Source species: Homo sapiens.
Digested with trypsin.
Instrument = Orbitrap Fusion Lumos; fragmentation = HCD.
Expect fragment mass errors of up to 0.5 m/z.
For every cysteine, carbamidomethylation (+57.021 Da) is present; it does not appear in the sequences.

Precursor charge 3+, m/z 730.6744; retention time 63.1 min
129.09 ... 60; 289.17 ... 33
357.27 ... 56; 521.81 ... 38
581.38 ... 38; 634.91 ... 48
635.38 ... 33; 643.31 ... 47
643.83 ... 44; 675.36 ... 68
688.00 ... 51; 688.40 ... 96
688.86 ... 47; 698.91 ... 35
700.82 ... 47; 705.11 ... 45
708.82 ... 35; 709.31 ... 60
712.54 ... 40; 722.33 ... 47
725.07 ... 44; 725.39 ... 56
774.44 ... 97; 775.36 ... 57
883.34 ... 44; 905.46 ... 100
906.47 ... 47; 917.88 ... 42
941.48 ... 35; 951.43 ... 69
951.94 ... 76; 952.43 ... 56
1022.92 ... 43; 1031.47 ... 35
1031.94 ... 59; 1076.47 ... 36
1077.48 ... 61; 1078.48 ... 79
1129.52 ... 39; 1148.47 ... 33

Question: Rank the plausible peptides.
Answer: KCHFCQSISHMVASCPLK (high)

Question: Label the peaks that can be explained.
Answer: 129.09 -> y1-H2O+, 289.17 -> b2+, 357.27 -> y3+, 521.81 -> y9++, 643.31 -> b10++, 675.36 -> y6+, 708.82 -> b11++, 725.07 -> parent-H2O+++, 774.44 -> y7+, 775.36 -> y7+ M+1, 883.34 -> y15++, 905.46 -> y8+, 906.47 -> y8+ M+1, 917.88 -> b15++, 951.94 -> y16++, 1031.94 -> y17++, 1129.52 -> y10+, 1148.47 -> b9+

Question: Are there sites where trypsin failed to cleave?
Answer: n = 1; after K1.

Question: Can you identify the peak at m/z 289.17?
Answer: The signal at m/z 289.17 corresponds to b2+, namely the first 2 residues (KC), charge 1+.